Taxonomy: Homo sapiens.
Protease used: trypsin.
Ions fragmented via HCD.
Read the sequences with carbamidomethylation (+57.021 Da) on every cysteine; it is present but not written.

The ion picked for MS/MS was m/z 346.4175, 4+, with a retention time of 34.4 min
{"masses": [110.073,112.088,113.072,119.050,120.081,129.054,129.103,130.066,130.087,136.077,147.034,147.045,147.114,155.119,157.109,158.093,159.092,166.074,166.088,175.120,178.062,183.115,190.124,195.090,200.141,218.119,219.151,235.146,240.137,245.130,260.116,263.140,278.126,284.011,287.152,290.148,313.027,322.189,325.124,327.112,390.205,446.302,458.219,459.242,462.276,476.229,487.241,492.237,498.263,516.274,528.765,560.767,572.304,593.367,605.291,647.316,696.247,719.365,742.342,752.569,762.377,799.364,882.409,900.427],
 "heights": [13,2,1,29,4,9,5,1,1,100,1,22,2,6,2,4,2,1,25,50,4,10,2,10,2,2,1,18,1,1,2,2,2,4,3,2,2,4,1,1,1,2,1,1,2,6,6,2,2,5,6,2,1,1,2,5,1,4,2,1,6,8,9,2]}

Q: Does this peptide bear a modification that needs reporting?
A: Yes. Modification list: oxidation on M3.

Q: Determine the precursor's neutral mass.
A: 1381.641 Da, found by subtracting 1.00728 from the m/z and multiplying the difference by 4.

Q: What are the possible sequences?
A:
1. YVM[Oxidation]GHFRWDR	very high, 99%

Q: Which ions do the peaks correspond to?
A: immonium H (110.07); immonium R-NH3 (112.09); immonium F (120.08); immonium Y (136.08); y1-H2O (157.11); y1-NH3 (158.09); immonium W (159.09); y1 (175.12); GH internal (195.09); a2 (235.15); b2-H2O (245.13); b2 (263.14); y2 (290.15); y5^2 (390.21); y3-H2O (458.22); y3 (476.23); y7^2 (487.24); GHFR internal (498.26); y8-CH4SO^2 (528.77); y8^2 (560.77); FRWD internal (605.29); y5-NH3 (762.38)